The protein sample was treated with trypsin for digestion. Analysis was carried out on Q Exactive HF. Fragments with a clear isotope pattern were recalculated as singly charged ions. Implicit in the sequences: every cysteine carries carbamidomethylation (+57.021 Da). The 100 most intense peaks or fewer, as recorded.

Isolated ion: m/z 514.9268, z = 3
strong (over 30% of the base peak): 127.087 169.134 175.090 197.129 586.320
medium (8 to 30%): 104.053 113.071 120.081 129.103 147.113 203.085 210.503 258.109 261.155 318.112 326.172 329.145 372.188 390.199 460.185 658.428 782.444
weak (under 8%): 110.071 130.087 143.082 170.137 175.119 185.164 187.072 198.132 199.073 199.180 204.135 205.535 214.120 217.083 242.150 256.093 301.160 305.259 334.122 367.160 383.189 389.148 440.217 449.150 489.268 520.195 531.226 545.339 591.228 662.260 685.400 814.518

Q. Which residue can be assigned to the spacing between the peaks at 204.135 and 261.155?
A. Subtraction gives 57.020, which matches the residue mass of glycine (G) (57.021).

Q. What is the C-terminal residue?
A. Lysine, symbol K.

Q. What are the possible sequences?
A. AMMADAAVPVPVEGGK
Confidence in the match: 0.99

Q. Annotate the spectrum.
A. 586.32 y6, 169.13 VP-CO internal, 197.13 VP internal, 175.09 a2, 782.44 y8, 261.16 y3, 129.10 y1-H2O, 203.09 b2, 390.20 y4, 258.11 ADA internal, 104.05 imm(M), 326.17 PVE internal, 372.19 y4-H2O, 147.11 y1, 318.11 MAD internal, 329.15 ADAA internal, 187.07 AD internal, 591.23 b6, 389.15 MADA internal, 440.22 PVEGG internal, 489.27 y5, 130.09 y1-NH3, 685.40 y7, 449.15 MMAD internal, 662.26 b7, 143.08 AA internal, 204.14 y2, 334.12 b3, 520.20 b5, 242.15 AAV internal, 170.14 VP-CO internal iso1, 198.13 VP internal iso1

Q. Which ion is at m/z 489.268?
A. m/z 489.268 corresponds to y5, i.e. the last 5 residues (VEGGK), charge 1+.

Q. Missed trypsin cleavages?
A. No site was missed.

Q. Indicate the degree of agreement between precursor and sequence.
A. The calculated value is m/z 514.9267, and the resulting error is +0.2 ppm.